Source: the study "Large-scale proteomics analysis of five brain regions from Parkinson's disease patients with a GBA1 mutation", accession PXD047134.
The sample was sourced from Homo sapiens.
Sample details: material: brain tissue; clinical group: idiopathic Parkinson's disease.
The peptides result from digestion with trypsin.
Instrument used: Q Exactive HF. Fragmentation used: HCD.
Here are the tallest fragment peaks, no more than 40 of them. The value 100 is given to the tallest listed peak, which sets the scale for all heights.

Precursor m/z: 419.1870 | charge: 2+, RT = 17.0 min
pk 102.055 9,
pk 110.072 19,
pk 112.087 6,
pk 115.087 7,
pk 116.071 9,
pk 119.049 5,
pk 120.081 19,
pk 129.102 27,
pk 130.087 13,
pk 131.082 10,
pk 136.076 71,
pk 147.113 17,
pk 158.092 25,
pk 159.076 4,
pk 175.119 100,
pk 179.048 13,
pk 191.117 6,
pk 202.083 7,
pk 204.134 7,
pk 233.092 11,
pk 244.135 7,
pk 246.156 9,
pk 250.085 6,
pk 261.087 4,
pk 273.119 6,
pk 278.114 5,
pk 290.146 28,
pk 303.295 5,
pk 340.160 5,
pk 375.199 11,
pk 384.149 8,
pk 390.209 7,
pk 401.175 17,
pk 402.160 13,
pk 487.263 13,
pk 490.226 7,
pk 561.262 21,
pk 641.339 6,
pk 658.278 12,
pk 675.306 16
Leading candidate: TMLDDDK [moderate, 75%]
Measured neutral mass: 836.359 Da
Peak annotations: 129.102: y1-H2O, 130.087: y1-NH3, 147.113: y1, 233.092: b2